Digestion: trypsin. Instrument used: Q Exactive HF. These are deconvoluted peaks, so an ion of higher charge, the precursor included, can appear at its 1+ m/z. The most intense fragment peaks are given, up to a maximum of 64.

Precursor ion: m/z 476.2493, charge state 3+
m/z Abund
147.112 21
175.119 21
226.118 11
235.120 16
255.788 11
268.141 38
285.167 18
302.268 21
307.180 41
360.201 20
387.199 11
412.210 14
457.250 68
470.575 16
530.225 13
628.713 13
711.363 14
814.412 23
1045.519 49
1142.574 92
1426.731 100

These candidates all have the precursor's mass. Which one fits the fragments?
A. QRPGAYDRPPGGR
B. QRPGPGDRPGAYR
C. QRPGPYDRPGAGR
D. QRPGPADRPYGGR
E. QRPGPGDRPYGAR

C, peptide QRPGPYDRPGAGR. For the b and y ions, the match counts are 4 for A, 5 for B, 7 for C, 4 for D and 5 for E.

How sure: 99%
Fragment assignments: [(1426.731, "parent+"), (1142.574, "y11+"), (457.250, "y5+"), (1045.519, "y10+"), (307.180, "y6++"), (268.141, "b2-NH3+"), (175.119, "y1+"), (360.201, "y4+"), (285.167, "b2+"), (470.575, "parent-NH3+++"), (711.363, "y7-NH3+"), (530.225, "internal PGPYD"), (226.118, "internal PGA")]